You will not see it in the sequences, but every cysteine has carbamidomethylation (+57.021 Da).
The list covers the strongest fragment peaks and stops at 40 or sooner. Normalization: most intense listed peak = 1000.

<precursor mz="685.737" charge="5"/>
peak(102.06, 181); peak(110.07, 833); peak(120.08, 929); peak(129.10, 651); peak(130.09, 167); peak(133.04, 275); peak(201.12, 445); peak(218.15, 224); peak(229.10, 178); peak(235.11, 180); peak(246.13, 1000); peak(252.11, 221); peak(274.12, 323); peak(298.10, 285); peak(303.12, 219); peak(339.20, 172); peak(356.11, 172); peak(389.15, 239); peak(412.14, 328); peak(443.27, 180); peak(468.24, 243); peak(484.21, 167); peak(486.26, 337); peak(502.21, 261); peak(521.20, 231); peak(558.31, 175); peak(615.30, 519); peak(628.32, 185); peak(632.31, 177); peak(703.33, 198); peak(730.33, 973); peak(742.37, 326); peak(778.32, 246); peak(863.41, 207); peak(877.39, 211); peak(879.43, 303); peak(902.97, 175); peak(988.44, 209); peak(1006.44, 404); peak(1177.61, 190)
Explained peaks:
ion	m/z
int(LC-CO)	246.13
b_6	730.33
Imm-F	120.08
Imm-H	110.07
y_1-H2O	129.10
b_5	615.30
a_2	201.12
b_8	1006.44
b_4	486.26
int(HNC)	412.14
y_6	742.37
int(LC)	274.12
y_7	879.43
int(CH)	298.10
Imm-C(cam)	133.04
int(KEED)	502.21
int(CLD)	389.15
y_2	218.15
b_7	877.39
b_8-H2O	988.44
y_5	628.32
y_16^2	902.97
b_3-H2O	339.20
y_1-NH3	130.09
Match: DLKEEDFELLCLDGTRKPVSEAHNCHLAK, probability 90%
Modified residues: only the fixed ones
Chemical formula: C146H234N42O49S2
Theoretical neutral mass: 3423.6551 Da
Cleavages seen: 10 of 28
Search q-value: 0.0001
Precursor neutral mass: 3423.649 Da
Order taken from the database: D1-E4, L9-D13, G14-A22, C25-L27, A28-K29

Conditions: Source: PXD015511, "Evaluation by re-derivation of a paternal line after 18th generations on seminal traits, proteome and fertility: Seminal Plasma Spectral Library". Material from Oryctolagus cuniculus was analysed. Conditions of this sample: strain: paternal line R; material: seminal plasma; extract: 1D SDS-PAGE gel slices, in-gel trypsin digest. enzyme=trypsin. The mass spectrometer was TripleTOF 5600.